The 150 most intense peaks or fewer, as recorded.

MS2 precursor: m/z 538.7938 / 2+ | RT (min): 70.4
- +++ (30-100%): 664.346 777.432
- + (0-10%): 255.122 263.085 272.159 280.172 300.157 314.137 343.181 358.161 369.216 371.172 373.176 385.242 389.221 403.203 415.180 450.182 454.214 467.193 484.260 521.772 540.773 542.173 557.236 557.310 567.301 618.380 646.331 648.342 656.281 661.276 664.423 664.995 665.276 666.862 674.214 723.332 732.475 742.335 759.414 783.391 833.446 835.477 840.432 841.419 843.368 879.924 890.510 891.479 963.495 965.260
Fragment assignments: a3 at 272.159, b3 at 300.157, y6^2 at 389.221, y3 at 454.214, internal-IPLC(cam) at 484.260, y4 at 567.301, y5 at 664.346, y6 at 777.432, y7 at 890.510
Possible peptides:
1) GEIIPLC(cam)FK	99%
PTMs: carbamidomethylation on C7
Elemental formula: C50H81N11O13S
Monoisotopic mass: 1075.5736 Da
Error: -0.5 ppm
Backbone bonds with an ion: 5 of 8
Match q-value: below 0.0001

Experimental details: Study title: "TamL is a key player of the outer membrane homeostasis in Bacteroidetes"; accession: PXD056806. The sample was sourced from Flavobacterium johnsoniae. Sample conditions: medium: CYE medium. Digestion protease: trypsin. Acquisition was done on timsTOF Pro.